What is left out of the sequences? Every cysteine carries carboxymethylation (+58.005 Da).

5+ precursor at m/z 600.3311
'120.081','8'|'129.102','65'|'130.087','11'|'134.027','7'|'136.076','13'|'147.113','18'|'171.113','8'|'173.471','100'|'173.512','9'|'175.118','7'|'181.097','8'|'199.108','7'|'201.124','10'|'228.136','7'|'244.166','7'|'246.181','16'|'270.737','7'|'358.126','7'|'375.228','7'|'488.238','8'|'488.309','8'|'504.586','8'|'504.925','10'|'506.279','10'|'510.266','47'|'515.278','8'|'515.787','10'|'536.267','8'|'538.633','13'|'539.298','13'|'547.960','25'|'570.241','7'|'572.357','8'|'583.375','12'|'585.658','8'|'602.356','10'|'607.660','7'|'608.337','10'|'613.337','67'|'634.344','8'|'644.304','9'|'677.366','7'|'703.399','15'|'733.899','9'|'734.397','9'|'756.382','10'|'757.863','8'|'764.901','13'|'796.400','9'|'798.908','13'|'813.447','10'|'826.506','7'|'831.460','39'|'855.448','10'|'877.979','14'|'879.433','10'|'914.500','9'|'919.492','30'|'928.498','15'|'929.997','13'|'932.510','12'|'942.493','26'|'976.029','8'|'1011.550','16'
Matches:
1) KISGSVTSAKPGYHDIITIPTGATNIEVK | confident, 99%
Mods: none
Elemental formula: C133H221N35O43
Precursor error: +0.3 ppm
Backbone bonds with an ion: 14 of 28
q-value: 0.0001
Protein: A disintegrin and metalloproteinase with thrombospondin motifs 1 (ADAMTS1, Q9UHI8)
Residues: 726-754
Organism: Homo sapiens
Measured neutral mass: 2996.619 Da
Stretches of unproven order: K1-I2, S3-A9, K10-D15, T21-A23
Matched peaks:
y1	147.11
y2	246.18
y3	375.23
y4	488.31
y5	602.36
y6	703.40
y9	932.51
y10++	515.28
y27+++	919.49
b9	831.46
b15++	764.90
b15+++	510.27
b16+++	547.96
b17++	877.98
b17+++	585.66
b18++	928.50
y1-H2O	129.10
y1-NH3	130.09
y9-H2O	914.50
y10-H2O	1011.55
y10-H2O++	506.28
y12-H2O++	613.34
b5-H2O++	228.14
b9-H2O	813.45
b15-NH3++	756.38
b19-H2O++	976.03
internal PT-CO	171.11
internal PT-H2O	181.10
internal PT	199.11
internal IS	201.12
Imm-Y	136.08

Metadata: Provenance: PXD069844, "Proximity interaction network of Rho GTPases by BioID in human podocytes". Taxonomy: Homo sapiens. The sample: material: immortalized podocytes, streptavidin pulldown. Digestion protease: trypsin. Analysis was carried out on Orbitrap Fusion.